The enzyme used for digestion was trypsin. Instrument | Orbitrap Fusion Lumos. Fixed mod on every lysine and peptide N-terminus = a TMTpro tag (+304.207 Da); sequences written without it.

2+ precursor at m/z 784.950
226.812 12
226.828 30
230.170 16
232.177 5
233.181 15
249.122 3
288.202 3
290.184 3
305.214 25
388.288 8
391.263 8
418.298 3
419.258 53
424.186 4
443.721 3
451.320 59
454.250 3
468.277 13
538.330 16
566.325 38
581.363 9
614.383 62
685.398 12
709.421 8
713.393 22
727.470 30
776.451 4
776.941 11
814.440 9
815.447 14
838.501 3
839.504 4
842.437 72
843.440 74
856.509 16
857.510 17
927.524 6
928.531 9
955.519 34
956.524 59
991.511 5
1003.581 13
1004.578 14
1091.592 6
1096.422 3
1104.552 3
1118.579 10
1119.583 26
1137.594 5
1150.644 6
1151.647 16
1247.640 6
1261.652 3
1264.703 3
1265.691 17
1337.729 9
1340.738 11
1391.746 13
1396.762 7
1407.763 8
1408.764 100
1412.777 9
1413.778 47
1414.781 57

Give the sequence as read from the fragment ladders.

The neutral mass is 1567.885 Da for the 2+ precursor at m/z 784.950.

In the y series, reading runs from the C-terminus and begins at water plus a proton (19.018):
y1 451.320: +432.302 = K(+304.21)
y2 614.383: +163.063 = Y
y3 727.470: +113.087 = L/I
y4 856.509: +129.039 = E
y5 1003.581: +147.072 = F
y6 1150.644: +147.063 = F
Remainder from the last y ion to MH+: 418.25 = N with the terminal +304.21

b series (read from the N-terminus; start 1.007, a proton):
b1 419.258: +418.251 = N with the terminal +304.21
b2 566.325: +147.067 = F
b3 713.393: +147.068 = F
b4 842.437: +129.044 = E
b5 955.519: +113.082 = L/I
b6 1118.579: +163.060 = Y
Taking water and the last b ion from MH+ leaves 432.30 = K(+304.21)

This spectrum was matched to NFFEIYK, which has a computed mass of 1567.890 Da. Note that the steps do not separate L from I.

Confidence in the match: almost certain, 99%
Labelled peaks: b4 M+1 at 843.440 | b4 at 842.437 | y2 at 614.383 | y1 at 451.320 | b1 at 419.258 | b2 at 566.325 | b5 at 955.519 | y3 at 727.470 | cleaved tag at 305.214 | b3 at 713.393 | y4 M+1 at 857.510 | a2 at 538.330 | y4 at 856.509 | y5 M+1 at 1004.578 | y5 at 1003.581 | a3 at 685.398 | b6 at 1118.579 | a4 at 814.440 | a1 at 391.263 | a5 at 927.524 | y6 at 1150.644 | internal FFE at 424.186 | y4-H2O at 838.501